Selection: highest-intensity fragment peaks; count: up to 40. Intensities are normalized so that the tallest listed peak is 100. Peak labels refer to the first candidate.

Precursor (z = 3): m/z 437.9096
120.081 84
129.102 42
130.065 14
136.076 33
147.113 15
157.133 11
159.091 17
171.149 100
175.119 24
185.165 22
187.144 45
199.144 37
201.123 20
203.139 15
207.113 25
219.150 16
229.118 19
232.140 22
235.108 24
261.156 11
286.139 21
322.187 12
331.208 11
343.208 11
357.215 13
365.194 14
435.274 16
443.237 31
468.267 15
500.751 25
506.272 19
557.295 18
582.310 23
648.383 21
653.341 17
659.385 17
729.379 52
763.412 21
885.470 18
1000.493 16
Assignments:
y1 +R	175.119
y2 +G	232.140
y3 +V	331.208
y4 +H	468.267
y5 +N	582.310
y6 +F	729.379
y6++	365.194
y8 +GV	885.470
y8++	443.237
y9 +D	1000.493
y9++	500.751
y10++ +L	557.295
b2 +VV	199.144
a2	171.149
internal LD-CO	201.123
internal LD	229.118
internal LDG	286.139
imm F	120.081
Peptide matches:
#1 VVLDGVFNHVGR | 0.99
Modified residues: none
Formula: C59H94N18O16
Bond coverage: 9 of 11

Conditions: Cleaved with trypsin.